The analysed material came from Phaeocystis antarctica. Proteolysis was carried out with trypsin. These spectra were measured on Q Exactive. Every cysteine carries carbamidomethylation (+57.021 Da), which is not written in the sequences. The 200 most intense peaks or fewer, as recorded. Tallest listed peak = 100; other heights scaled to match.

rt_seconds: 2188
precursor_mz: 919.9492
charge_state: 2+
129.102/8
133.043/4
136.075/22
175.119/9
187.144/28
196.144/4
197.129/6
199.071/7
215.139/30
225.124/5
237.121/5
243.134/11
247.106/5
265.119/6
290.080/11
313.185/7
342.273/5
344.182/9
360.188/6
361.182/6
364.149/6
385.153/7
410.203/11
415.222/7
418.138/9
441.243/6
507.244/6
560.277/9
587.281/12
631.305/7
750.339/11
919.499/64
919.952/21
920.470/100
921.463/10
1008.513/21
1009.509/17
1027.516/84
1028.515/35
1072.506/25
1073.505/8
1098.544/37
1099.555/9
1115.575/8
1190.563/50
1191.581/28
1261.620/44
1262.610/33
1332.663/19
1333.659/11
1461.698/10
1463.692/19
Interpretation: YTIEAYAPSQKPEGER
Estimated probability: 99%
PTMs: none
Formula: C81H123N21O28
Monoisotopic mass: 1837.8846 Da
Precursor error: -0.4 ppm
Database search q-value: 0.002
Protein match: Multifunctional fusion protein (rbcS, G9FID9)
Observed mass: 1837.884 Da
Fragment matches: 175.12 is y1, 361.18 is y3, 587.28 is y5, 1027.52 is y9, 1098.54 is y10, 1261.62 is y11, 631.31 is y11++, 1332.66 is y12, 1461.70 is y13, 265.12 is b2, 507.24 is b4, 247.11 is b2-H2O, 360.19 is b3-H2O, 560.28 is b5-H2O, 237.12 is a2, 919.95 is p++, 187.14 is int TI-CO, 197.13 is int TI-H2O, 215.14 is int TI, 225.12 is int IE-H2O, 243.13 is int IE, 344.18 is int TIE, 364.15 is int EAY, 415.22 is int TIEA, 441.24 is int PSQK, 136.08 is Y immonium, 1028.52 is y9 iso1, 1099.56 is y10 iso1, 1333.66 is y12 iso1